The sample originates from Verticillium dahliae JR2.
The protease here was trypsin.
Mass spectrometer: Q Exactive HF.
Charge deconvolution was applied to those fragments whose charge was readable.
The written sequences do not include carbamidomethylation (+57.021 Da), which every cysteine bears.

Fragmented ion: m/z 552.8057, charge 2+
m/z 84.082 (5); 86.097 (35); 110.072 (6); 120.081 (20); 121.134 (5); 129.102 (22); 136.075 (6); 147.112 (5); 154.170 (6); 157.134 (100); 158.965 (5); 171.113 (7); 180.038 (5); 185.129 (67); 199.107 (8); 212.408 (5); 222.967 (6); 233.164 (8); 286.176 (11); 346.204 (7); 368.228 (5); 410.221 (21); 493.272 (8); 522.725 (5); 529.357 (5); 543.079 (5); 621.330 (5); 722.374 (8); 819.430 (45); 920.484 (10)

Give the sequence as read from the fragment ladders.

A precursor at m/z 552.8057 with charge 2+ means a neutral mass of 1103.597 Da.

Stepping through the y ions from the C-terminus, beginning from water plus a proton (19.018):
y1 147.112: +128.094 = K
y3 346.204: +199.092 = a gap that may be A + Q (this step gives no order)
y4 493.272: +147.068 = F
y5 621.330: +128.058 = Q
y6 722.374: +101.044 = T
y7 819.430: +97.056 = P
y8 920.484: +101.054 = T
From the last y ion to the intact peptide (MH+): 184.12 = a gap that may be A + L/I (this step gives no order)

Series: b; read from: N-terminus; start: a proton (1.007):
b2 185.129: +184.122 = a gap that may be A + L/I (this step gives no order)
b3 286.176: +101.047 = T

That gives [184.122 Da]TPTQF[199.092 Da]K; these steps do not settle the rest.

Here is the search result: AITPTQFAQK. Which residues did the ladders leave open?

184.122: AI, 184.121 by calculation
199.092: AQ, 199.096 by calculation
Whole peptide: calculated 1103.598 Da, measured 1103.597.

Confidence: high, 99%
Interpreted peaks: imm L/I at 86.097; imm F at 120.081; y1-H2O at 129.102; y1 at 147.112; a2 at 157.134; int(TP-CO) at 171.113; b2 at 185.129; int(TP) at 199.107; b3 at 286.176; y3 at 346.204; y7++ at 410.221; y4 at 493.272; y5 at 621.330; y6 at 722.374; y7 at 819.430; y8 at 920.484